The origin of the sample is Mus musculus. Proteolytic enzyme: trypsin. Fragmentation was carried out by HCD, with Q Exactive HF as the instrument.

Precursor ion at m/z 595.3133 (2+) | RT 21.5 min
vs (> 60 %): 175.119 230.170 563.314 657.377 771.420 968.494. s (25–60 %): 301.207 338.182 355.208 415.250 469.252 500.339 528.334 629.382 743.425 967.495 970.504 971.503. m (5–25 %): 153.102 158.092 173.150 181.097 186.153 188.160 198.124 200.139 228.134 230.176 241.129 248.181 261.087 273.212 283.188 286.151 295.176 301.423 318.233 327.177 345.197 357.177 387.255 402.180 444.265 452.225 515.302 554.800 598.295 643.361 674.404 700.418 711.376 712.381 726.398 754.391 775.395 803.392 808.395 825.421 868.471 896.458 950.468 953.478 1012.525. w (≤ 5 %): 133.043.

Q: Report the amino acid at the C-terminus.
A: Arginine (R).

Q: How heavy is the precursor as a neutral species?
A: 1188.612 Da, which is the difference m/z − 1.00728 multiplied by 2.

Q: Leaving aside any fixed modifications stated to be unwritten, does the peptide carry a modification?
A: Yes, it bears a TMT 6/10/11-plex tag on the N-terminus and oxidation on M7.

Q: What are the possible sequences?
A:
  (+229.16)-ANLENPM(+15.99)R	secure, 99%

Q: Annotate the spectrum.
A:
175.119	y1
301.207	b1
415.250	b2
528.334	b3
657.377	b4
771.420	b5
868.471	b6
158.092	y1-NH3
355.208	y3-CH4SO
402.180	y3-NH3
469.252	y4-CH4SO
598.295	y5-CH4SO
711.376	y6-CH4SO
825.421	y7-CH4SO
754.391	b5-NH3
273.212	a1
387.255	a2
500.339	a3
629.382	a4
743.425	a5
563.314	precursor-CH4SO²⁺
357.177	int. NLE
230.170	whole tag

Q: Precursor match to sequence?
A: Error -0.3 ppm vs. calculated m/z 595.3135.

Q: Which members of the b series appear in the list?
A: b1, b2, b3, b4, b5 and b6.